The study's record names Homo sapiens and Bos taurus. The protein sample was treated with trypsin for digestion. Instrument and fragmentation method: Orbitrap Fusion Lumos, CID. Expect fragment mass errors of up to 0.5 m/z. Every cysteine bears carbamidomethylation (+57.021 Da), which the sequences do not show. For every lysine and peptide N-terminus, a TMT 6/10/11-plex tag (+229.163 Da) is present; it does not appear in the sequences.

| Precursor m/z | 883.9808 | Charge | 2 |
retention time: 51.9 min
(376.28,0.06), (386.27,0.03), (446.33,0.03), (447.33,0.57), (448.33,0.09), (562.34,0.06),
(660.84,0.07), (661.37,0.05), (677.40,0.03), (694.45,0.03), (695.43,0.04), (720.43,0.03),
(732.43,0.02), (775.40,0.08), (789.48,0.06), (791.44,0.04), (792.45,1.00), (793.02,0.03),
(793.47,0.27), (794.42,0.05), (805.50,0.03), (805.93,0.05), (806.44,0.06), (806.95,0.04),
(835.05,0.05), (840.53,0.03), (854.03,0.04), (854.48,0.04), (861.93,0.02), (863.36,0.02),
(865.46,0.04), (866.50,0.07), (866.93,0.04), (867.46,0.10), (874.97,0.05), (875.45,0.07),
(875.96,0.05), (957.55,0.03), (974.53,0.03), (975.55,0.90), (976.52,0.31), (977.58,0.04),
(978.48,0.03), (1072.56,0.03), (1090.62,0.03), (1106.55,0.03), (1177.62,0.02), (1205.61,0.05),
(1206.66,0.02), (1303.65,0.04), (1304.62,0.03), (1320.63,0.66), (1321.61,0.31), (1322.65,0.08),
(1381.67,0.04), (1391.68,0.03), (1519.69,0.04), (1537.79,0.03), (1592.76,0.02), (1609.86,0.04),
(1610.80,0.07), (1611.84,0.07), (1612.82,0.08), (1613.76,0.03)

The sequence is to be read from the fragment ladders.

The precursor has m/z 883.9808 and charge 2+, which gives a neutral mass of 1765.947 Da.

y series, C-terminal residue first, counted from water plus a proton (19.018):
y1 376.28: +357.26 = K(+229.16)
y2 447.33: +71.05 = A
y3 562.34: +115.01 = D
y4 661.37: +99.03 = V
y5 732.43: +71.06 = A
y6 789.48: +57.05 = G
y7 975.55: +186.07 = W
y8 1090.62: +115.07 = D
y10 1381.67: +291.05 = a gap that fits C(+57.02) + M, or Q + Y (order open)
From the last y ion to the intact peptide (MH+): 385.28 = R with the terminal +229.16

b ladder, starting at 1.007 for a proton, read from the N-terminus:
b1 386.27: +385.26 = R with the terminal +229.16
b3 677.40: +291.13 = a gap that fits C(+57.02) + M, or Q + Y (order open)
b4 792.45: +115.05 = D
b5 978.48: +186.03 = W
b(n) 1106.55: +128.07 = a gap that fits Q, or A + G (order open)
b(n) 1205.61: +99.06 = V
b(n) 1320.63: +115.02 = D
b(n) 1391.68: +71.05 = A
Step from the final b ion to the whole peptide (MH+ - H2O): 357.26 = K(+229.16)

The steps fix R[291.13]DWGAVDAK, where a mass stands for residues that they leave open.

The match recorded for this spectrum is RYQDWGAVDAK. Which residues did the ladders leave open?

The gap of 291.13 is YQ, calculated 291.122.
The peptide's calculated mass is 1765.952 Da.

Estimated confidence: 99%
Explained peaks:
376.28	y1
447.33	y2
562.34	y3
661.37	y4
732.43	y5
789.48	y6
975.55	y7
1090.62	y8
1381.67	y10
386.27	b1
677.40	b3
792.45	b4
978.48	b5
1106.55	b7
1205.61	b8
1320.63	b9
1391.68	b10
957.55	y7-H2O
1072.56	y8-H2O
775.40	b4-NH3
1303.65	b9-NH3
1177.62	a8
874.97	prec-H2O^2
448.33	y2 iso1
976.52	y7 iso1
1206.66	b8 iso1
1304.62	b9-NH3 iso1
1321.61	b9 iso1